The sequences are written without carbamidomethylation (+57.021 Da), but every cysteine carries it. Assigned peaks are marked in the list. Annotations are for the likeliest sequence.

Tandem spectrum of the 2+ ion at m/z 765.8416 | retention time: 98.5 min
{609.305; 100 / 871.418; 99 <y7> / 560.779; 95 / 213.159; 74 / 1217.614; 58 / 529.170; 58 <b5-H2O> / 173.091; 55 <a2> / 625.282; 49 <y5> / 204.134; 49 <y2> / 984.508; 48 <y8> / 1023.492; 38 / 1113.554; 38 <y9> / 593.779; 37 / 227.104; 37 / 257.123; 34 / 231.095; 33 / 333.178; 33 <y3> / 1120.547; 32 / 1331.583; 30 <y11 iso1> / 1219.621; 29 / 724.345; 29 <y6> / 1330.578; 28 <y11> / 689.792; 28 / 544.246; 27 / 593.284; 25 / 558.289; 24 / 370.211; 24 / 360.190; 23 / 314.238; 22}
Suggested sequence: EAGCELFVYEEGK (confident, 99%)
PTMs: only the fixed ones | Chemical formula: C67H99N15O24S | Calculated mass: 1529.6708 Da | Share of listed intensity explained: 41% | Bonds covered: 8 of 12 | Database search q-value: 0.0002 | Neutral mass: 1529.669 Da | Stretches of unproven order: E1-A2, G3-C4, Y9-E10, G12-K13

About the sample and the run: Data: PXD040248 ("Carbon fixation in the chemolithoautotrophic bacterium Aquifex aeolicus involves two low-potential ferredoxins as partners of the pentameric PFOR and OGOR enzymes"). The sample material stems from Aquifex aeolicus. Recorded for this sample: strain: VF5; material: cells; medium: SME mineral medium with H2/CO2 and thiosulfate; time: late exponential phase; extract: soluble fraction. For digestion, trypsin was used. The fragmentation method was HCD, and the measurements were made on Q Exactive.